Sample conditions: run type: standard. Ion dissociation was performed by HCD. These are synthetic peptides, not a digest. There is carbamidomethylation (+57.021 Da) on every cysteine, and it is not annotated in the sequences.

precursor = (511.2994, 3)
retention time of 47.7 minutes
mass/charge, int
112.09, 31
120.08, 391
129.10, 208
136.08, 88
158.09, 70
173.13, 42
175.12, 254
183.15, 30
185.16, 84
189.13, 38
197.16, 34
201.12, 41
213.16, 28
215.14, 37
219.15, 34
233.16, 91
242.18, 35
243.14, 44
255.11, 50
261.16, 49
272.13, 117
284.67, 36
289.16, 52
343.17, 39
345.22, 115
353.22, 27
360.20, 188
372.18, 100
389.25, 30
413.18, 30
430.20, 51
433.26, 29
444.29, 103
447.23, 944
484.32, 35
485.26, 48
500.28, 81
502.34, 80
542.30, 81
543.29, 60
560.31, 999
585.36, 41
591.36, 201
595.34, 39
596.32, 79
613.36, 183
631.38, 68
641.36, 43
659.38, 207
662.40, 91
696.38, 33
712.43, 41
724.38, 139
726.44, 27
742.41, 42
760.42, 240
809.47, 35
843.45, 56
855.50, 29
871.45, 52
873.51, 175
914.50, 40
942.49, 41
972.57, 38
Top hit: FLKLEELVLSANR
Probability correct: 99%
Modifications: none
Chemical formula: C70H118N18O20
Measured neutral mass: 1530.876 Da
Residues the ladder does not order: F1-L2
What each peak is: 560.31: y5, 447.23: y4, 120.08: immonium F, 175.12: y1, 760.42: b6, 659.38: y6, 360.20: y3, 873.51: b7, 272.13: y2-NH3, 372.18: internal-LEE, 233.16: a2, 185.16: internal-LV-CO, 542.30: y5-H2O, 502.34: b4, 158.09: y1-NH3, 631.38: b5, 543.29: y5-NH3, 289.16: y2, 430.20: y4-NH3, 261.16: b2, 485.26: internal-LEEL, 742.41: b6-H2O, 173.13: internal-LS-CO, 201.12: internal-LS, 343.17: y3-NH3, 972.57: b8, 242.18: internal-LK, 484.32: b4-H2O, 112.09: immonium R-NH3, 389.25: b3, 855.50: b7-H2O, 213.16: internal-LV